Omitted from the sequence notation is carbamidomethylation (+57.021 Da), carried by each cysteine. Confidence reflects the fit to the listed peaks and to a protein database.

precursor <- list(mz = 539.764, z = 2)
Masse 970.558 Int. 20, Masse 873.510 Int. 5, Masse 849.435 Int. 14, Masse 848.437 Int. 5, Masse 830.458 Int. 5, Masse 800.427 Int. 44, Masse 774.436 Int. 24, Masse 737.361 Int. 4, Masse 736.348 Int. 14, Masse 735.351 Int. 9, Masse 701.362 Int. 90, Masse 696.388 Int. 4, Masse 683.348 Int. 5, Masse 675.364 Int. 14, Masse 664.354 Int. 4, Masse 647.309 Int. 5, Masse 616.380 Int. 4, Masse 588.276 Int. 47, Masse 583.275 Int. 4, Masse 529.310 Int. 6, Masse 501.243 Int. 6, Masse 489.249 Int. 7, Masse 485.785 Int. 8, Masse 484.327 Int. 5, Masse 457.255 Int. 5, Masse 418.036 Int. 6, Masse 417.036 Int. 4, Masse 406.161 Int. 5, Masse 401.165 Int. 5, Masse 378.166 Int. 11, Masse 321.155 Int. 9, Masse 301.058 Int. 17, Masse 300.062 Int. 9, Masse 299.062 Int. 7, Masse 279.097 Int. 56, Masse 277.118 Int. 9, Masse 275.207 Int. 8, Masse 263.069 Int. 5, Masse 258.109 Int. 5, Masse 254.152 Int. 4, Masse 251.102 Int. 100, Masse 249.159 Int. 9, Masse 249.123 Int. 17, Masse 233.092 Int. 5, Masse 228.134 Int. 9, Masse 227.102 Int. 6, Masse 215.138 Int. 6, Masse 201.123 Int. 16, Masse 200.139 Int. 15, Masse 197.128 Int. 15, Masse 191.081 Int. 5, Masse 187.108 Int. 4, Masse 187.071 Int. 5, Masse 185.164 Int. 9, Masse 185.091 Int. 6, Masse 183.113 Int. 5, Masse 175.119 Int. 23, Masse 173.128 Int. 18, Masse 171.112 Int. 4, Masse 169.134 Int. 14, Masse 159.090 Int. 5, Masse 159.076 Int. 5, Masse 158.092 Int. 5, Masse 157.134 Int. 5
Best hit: DYVLSYYR (prob. 99%)
PTMs: none
Theoretical neutral mass: 1077.5131 Da
Backbone bonds with an ion: 5 of 7
Protein: Archaemetzincin (aq_459, O66764)
Residues: 167-174
Neutral mass: 1077.513 Da
Specificity: one end was not made by the enzyme
Annotation: [(158.092, "y1-NH3"), (173.128, "internal LS-CO"), (175.119, "y1"), (183.113, "internal LS-H2O"), (201.123, "internal LS"), (251.102, "a2"), (279.097, "b2"), (321.155, "y2-NH3"), (378.166, "b3"), (501.243, "y3"), (588.276, "y4"), (683.348, "y5-H2O"), (701.362, "y5"), (800.427, "y6")]

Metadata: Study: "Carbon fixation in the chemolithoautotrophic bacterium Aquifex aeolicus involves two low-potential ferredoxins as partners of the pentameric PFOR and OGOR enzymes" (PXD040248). Sample species: Aquifex aeolicus. Conditions of this sample: strain: VF5; material: cells; medium: SME mineral medium with thiosulfate under H2/CO2; time: late exponential phase; extract: total protein extract (5% SDS), S-Trap digestion. Proteolysis was carried out with trypsin. Instrument used: Q Exactive. Fragmentation used: HCD.